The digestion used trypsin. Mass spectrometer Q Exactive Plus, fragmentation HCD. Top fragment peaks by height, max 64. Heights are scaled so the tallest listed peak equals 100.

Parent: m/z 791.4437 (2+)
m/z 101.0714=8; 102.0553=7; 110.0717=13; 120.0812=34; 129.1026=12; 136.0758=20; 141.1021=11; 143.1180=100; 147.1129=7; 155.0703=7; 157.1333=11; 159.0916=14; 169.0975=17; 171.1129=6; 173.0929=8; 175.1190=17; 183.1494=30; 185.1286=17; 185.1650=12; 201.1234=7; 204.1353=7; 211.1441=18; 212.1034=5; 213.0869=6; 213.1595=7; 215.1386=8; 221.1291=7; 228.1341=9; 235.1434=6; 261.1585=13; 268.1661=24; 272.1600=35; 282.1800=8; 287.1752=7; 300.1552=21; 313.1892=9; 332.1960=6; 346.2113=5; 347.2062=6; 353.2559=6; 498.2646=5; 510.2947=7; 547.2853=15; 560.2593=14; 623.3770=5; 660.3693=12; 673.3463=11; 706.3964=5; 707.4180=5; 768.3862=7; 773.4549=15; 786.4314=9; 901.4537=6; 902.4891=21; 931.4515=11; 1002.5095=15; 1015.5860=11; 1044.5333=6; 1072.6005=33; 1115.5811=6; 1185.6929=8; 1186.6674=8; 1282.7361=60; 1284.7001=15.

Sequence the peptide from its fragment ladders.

The neutral mass of the precursor (m/z 791.4437, 2+) is 1580.873 Da.

From the C-terminus, the y series, with water plus one proton (19.018) as its origin:
y1 175.1190: +156.1012 = R
y3 347.2062: +172.0872 = a mass that would fit A + T
y5 547.2853: +200.0791 = a mass that would fit A + E
y6 660.3693: +113.0840 = L/I
y7 773.4549: +113.0856 = L/I
y8 902.4891: +129.0342 = E
y9 1015.5860: +113.0969 = L/I
y10 1072.6005: +57.0145 = G
y11 1185.6929: +113.0924 = L/I
y12 1282.7361: +97.0432 = P
Subtracting the last y ion from MH+: 299.14 = a mass that would fit L/I + W

b ladder, starting at 1.007 for a proton, read from the N-terminus:
b1 171.1129: +170.1056 = L/I with the terminal +57.02
b2 300.1552: +129.0423 = E
b4 510.2947: +210.1395 = a mass that would fit L/I + P

Together the steps give [Carbamidomethyl]-LEPLGLELL(200.0791 Da)(172.0872 Da)R, with each open stretch written as its mass. Read L as L or I.

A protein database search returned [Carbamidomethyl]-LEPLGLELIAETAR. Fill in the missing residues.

200.0791: AE, 200.080 by calculation
172.0872: TA, 172.085 by calculation
Its calculated mass is 1580.877 Da, and the precursor gives 1580.873.

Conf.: 85%
Ions assigned:
* 102.0553 = E immonium
* 143.1180 = a1
* 157.1333 = IA-CO internal
* 171.1129 = b1
* 173.0929 = TA internal
* 175.1190 = y1
* 183.1494 = PL-CO internal
* 185.1286 = IA internal
* 211.1441 = PL internal
* 268.1661 = PLG internal
* 272.1600 = a2
* 300.1552 = b2
* 347.2062 = y3
* 510.2947 = b4
* 547.2853 = y5
* 623.3770 = PLGLEL internal
* 660.3693 = y6
* 706.3964 = y13 2+
* 773.4549 = y7
* 902.4891 = y8
* 1015.5860 = y9
* 1072.6005 = y10
* 1185.6929 = y11
* 1282.7361 = y12